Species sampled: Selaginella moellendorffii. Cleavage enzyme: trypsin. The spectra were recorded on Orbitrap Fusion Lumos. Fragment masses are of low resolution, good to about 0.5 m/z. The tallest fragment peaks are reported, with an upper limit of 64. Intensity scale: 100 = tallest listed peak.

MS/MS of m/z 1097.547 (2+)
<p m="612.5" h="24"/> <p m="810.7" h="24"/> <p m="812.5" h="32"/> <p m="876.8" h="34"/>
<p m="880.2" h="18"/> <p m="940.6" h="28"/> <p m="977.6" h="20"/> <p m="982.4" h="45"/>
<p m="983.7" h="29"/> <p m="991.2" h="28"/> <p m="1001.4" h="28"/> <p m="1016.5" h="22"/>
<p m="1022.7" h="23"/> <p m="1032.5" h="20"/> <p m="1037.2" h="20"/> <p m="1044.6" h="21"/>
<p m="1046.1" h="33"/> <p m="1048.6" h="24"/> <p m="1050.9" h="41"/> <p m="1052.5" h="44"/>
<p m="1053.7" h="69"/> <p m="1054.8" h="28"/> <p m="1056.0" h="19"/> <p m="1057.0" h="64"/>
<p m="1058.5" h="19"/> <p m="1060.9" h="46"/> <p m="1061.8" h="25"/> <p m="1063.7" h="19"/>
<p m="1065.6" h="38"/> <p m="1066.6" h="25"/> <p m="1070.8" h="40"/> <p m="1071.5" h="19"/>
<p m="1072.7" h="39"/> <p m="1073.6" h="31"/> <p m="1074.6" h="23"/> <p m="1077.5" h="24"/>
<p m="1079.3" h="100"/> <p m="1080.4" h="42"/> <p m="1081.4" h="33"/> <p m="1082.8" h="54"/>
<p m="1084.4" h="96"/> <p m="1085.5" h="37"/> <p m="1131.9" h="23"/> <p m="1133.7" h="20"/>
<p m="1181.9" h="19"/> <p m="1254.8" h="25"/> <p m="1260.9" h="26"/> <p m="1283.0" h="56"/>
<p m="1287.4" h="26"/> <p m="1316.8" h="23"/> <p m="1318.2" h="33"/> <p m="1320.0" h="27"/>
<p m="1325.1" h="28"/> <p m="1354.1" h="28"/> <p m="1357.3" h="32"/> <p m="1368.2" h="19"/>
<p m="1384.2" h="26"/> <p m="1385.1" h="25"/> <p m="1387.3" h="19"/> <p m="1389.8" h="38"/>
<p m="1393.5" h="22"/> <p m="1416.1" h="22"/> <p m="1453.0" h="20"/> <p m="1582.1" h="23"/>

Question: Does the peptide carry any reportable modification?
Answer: No, there is none to report.

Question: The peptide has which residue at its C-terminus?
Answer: Arginine [R].

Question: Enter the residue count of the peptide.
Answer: Length: 20 residues.

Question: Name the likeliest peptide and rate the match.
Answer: NVAQAEEVATQIQSLHGQDR
Match probability: 99%
Alternative assignments: -

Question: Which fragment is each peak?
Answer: 612.5 [y5] | 812.5 [y7] | 940.6 [y8] | 991.2 [y18^2+] | 1053.7 [y9] | 1054.8 [y9 M+1] | 1181.9 [y10] | 1254.8 [b12] | 1283.0 [y11] | 1453.0 [y13] | 1582.1 [y14]